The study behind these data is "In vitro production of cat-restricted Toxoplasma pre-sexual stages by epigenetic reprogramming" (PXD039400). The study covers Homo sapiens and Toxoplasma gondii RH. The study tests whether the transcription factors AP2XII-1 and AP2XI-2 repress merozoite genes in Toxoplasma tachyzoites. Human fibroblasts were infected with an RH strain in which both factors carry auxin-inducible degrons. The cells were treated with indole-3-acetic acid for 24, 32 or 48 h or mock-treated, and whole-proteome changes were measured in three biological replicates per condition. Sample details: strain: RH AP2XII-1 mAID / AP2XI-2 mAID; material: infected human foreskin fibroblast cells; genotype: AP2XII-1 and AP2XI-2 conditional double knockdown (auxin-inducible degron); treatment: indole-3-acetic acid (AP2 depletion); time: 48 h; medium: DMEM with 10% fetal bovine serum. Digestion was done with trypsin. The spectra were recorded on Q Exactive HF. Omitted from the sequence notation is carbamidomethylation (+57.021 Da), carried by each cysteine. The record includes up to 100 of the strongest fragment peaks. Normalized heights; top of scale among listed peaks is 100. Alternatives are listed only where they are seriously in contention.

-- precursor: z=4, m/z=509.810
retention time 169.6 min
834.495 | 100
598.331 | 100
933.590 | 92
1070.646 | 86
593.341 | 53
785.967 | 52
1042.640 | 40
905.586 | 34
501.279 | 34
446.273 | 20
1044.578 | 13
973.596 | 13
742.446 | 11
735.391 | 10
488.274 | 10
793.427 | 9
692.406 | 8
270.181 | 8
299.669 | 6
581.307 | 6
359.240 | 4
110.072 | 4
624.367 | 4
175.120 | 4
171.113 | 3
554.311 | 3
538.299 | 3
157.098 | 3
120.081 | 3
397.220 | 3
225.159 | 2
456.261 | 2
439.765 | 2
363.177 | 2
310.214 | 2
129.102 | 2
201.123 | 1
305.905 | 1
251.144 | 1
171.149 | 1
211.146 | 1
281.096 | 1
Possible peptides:
1. LGVVPSGLLRPIVHPPTQR, high, 99%
Backbone bonds with an ion: 9 of 18
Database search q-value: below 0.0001
Neutral mass: 2035.211 Da
Residues the ladder does not order: L1-G2, G7-V13, P16-Q18
Fragment assignments: 175.120 = y_1; 501.279 = y_4; 251.144 = y_4^2; 598.331 = y_5; 299.669 = y_5^2; 735.391 = y_6; 742.446 = y_13^2; 785.967 = y_14^2; 834.495 = y_15^2; 171.113 = b_2; 270.181 = b_3; 581.307 = y_5-NH3; 129.102 = internal GV-CO; 157.098 = internal GV; 211.146 = internal PI; 310.214 = internal PIV; 110.072 = imm. H